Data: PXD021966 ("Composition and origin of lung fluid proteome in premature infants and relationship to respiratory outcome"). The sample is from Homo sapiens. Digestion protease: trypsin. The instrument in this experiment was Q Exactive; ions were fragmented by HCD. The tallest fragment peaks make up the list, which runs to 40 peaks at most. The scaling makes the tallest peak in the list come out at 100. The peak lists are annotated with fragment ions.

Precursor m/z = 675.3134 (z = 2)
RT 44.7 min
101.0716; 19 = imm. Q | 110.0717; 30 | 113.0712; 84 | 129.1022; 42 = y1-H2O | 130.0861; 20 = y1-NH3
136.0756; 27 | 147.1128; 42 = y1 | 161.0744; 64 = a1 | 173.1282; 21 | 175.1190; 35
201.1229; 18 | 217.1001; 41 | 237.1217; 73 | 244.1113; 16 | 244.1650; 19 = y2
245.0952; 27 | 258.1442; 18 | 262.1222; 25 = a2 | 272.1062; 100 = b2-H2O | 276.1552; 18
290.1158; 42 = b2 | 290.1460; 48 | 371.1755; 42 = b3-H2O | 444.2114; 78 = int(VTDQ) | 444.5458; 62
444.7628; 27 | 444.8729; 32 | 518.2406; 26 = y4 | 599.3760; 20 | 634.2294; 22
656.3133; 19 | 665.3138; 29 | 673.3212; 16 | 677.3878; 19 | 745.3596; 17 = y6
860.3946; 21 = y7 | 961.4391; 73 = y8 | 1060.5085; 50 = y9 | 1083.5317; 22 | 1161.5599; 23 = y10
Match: [+57.0215]-MTVTDQVNC[+57.0215]PK - moderate, 80%; else M[+57.0215]TVTDQVNC[+57.0215]PK - very low, 10%
The fragments leave the site open.
Source protein: Apolipoprotein D (APOD, P05090)
Species: Homo sapiens